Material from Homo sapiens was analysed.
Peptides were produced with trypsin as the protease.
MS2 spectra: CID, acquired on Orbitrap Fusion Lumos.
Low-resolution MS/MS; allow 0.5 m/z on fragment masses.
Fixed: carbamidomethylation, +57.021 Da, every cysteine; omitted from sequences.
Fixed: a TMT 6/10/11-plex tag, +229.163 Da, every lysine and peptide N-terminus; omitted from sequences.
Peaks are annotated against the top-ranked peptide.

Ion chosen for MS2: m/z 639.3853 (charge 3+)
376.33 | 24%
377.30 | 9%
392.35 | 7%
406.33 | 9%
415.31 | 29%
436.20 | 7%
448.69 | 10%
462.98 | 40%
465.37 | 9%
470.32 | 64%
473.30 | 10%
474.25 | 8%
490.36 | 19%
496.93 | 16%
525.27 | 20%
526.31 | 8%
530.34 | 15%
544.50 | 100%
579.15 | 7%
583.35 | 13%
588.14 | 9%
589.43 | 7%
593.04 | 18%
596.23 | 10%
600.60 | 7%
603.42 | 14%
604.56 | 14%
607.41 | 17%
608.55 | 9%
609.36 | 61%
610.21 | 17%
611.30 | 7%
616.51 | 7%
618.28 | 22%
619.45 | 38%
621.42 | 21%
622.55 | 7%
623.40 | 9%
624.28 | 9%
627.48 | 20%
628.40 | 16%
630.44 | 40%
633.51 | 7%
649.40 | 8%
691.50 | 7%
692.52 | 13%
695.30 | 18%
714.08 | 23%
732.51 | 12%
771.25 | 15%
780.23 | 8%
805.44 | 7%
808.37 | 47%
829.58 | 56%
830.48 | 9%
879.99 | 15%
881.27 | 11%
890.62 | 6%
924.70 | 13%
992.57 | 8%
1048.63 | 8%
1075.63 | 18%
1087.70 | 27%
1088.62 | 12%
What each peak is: 376.33 y(1); 490.36 y(2); 619.45 y(3); 732.51 y(4); 829.58 y(5); 415.31 y(5)^2; 992.57 y(6); 496.93 y(6)^2; 406.33 b(5)^2; 924.70 b(6); 462.98 b(6)^2; 1087.70 b(7); 544.50 b(7)^2; 593.04 b(8)^2; 649.40 b(9)^2; 714.08 b(10)^2; 771.25 b(11)^2; 473.30 y(2)-NH3; 465.37 b(2)-H2O; 633.51 prec-H2O^3; 830.48 y(5) iso1; 1088.62 b(7) iso1
ID: RPSQLLYPLENK
Confidence in the match: 0.99
Explained intensity: 44%
Cleavages seen: 7 of 11
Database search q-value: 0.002
From protein: rRNA N(6)-adenosine-methyltransferase ZCCHC4 (ZCCHC4, Q9H5U6)
Taxon: Homo sapiens
Measured neutral mass: 1915.134 Da
Residues whose order the peaks leave open: R1-L5